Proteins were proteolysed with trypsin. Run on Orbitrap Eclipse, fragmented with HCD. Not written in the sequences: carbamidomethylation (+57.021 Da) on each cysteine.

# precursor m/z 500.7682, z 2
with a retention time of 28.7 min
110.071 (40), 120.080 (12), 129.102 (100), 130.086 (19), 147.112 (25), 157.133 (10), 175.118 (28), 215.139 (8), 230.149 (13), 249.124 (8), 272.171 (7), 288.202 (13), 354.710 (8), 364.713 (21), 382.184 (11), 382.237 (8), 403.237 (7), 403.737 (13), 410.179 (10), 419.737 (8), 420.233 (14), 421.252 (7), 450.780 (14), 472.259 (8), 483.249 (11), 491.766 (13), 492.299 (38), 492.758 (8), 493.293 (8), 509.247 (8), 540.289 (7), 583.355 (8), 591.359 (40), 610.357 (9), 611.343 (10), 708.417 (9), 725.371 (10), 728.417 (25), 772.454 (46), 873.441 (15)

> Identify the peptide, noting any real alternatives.
GSQHVAFVR
Est. probability: 99%

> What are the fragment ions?
ion	m/z
y5	591.359
immonium H	110.071
y4	492.299
y1	175.118
y6	728.417
y6(2+)	364.713
y7-NH3(2+)	420.233
precursor-H2O(2+)	491.766
immonium F	120.080
a4	382.184
b4	410.179
b5	509.247
y8(2+)	472.259
y3	421.252